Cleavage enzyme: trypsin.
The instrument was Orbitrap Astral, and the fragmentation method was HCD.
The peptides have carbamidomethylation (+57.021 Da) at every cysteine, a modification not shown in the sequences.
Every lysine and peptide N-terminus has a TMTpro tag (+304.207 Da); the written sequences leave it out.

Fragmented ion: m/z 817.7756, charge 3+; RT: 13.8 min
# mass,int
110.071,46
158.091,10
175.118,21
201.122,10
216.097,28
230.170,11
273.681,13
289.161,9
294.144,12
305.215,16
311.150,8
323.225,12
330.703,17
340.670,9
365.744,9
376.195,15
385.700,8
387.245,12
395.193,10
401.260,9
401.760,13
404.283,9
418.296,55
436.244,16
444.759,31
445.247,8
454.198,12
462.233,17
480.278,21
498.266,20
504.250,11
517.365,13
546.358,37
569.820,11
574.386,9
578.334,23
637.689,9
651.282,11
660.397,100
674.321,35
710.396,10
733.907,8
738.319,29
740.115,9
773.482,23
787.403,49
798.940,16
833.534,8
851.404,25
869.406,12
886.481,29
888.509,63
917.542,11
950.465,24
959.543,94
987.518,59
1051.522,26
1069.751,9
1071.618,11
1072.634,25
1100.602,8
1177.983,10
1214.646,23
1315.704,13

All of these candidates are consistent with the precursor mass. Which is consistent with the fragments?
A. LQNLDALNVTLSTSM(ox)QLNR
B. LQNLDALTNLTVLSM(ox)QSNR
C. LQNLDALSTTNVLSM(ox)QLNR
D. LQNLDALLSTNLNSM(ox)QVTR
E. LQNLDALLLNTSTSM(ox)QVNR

B: LQNLDALTNLTVLSM(ox)QSNR. The number of matched b and y ions is 9 for A, 16 for B, 9 for C, 9 for D and 10 for E.

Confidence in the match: 99%
Peak identities:
158.091 → y1-NH3+
175.118 → y1+
201.122 → internal-TV
216.097 → internal-TN
289.161 → y2+
305.215 → whole tag
376.195 → y3+
418.296 → b1+
504.250 → y4+
546.358 → b2+
651.282 → y5+
660.397 → b3+
674.321 → y6-CH4SO+
738.319 → y6+
773.482 → b4+
787.403 → y7-CH4SO+
851.404 → y7+
888.509 → b5+
950.465 → y8+
959.543 → b6+
987.518 → y9-CH4SO+
1051.522 → y9+
1072.634 → b7+
1100.602 → y10-CH4SO+
1214.646 → y11-CH4SO+